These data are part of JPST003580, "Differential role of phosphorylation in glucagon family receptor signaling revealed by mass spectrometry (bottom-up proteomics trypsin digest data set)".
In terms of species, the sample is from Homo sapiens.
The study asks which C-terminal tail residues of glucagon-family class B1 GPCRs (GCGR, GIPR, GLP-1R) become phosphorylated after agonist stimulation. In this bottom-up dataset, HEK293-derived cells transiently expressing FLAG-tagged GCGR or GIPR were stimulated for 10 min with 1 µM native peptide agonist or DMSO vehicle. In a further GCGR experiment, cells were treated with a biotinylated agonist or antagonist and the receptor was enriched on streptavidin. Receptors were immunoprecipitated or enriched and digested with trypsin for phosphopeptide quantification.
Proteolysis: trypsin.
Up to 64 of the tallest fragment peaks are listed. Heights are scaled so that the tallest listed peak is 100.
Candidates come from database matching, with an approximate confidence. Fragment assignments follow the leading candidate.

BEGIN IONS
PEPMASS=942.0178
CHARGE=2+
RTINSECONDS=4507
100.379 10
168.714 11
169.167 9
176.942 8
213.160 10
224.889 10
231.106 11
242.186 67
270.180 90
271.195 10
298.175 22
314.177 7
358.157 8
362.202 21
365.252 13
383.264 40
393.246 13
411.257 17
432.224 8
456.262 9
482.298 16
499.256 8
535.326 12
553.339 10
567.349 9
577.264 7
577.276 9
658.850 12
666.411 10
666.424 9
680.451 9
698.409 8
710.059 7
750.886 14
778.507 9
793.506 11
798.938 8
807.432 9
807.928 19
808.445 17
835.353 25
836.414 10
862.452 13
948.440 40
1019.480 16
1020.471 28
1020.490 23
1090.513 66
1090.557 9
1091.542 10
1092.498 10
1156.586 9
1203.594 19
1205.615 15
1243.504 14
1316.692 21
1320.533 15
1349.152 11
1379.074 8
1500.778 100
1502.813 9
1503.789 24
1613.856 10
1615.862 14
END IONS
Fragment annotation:
577.276 → y(4)
835.353 → y(6) +EE
948.440 → y(7) +L
1019.480 → y(8) +A
1090.513 → y(9) +A
1203.594 → y(10) +L
1316.692 → y(11) +L
658.850 → y(11) 2+
1500.778 → y(13) +PS
750.886 → y(13) 2+
1613.856 → y(14) +L
807.432 → y(14) 2+
270.180 → b(2) +(cam)-LV
383.264 → b(3) +L
567.349 → b(5) +PS
793.506 → b(7) +LL
365.252 → b(3)-H2O
242.186 → a(2)
213.160 → int VL
298.175 → int LPS
411.257 → int LPSL
482.298 → int PSLLA
Best hit: (cam)-LVLPSLLAALEEESWR
Confidence: favoured, 65%
Alternative assignments: anything else, outside chance, 35%
Measured neutral mass: 1882.021 Da